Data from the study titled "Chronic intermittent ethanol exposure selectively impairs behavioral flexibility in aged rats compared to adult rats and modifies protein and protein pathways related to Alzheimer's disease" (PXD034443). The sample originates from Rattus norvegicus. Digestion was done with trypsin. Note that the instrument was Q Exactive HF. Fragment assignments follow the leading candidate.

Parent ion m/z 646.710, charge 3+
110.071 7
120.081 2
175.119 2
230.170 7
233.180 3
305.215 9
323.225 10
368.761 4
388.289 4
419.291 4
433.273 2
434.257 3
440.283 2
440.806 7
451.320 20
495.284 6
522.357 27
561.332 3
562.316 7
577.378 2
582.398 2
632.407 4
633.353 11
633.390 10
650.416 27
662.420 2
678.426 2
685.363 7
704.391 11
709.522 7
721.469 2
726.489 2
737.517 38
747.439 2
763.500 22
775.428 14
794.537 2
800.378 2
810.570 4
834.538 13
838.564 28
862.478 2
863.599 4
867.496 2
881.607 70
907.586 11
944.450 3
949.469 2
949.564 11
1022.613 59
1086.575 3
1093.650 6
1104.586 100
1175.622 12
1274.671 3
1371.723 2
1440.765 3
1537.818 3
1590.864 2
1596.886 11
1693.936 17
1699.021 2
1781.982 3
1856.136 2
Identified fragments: 451.320 = y1 | 522.357 = y2 | 650.416 = y3 | 763.500 = y4 | 834.538 = y5 | 949.564 = y6 | 737.517 = b1 | 838.564 = b2 | 495.284 = b3(2+) | 1104.586 = b4 | 1175.622 = b5 | 632.407 = y3-18 | 633.390 = y3-17 | 1086.575 = b4-18 | 709.522 = a1 | 810.570 = a2 | 305.215 = whole tag
Rank 1: (tmtpro)-K(tmtpro)TC(triox)DALQAK(tmtpro)
Reliability: high
Formula: C64[13C]21H147N15[15N]6O26S; Explained intensity: 51%; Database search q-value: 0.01; Organism: Rattus norvegicus; Precursor neutral mass: 1937.108 Da; Stretches of unproven order: none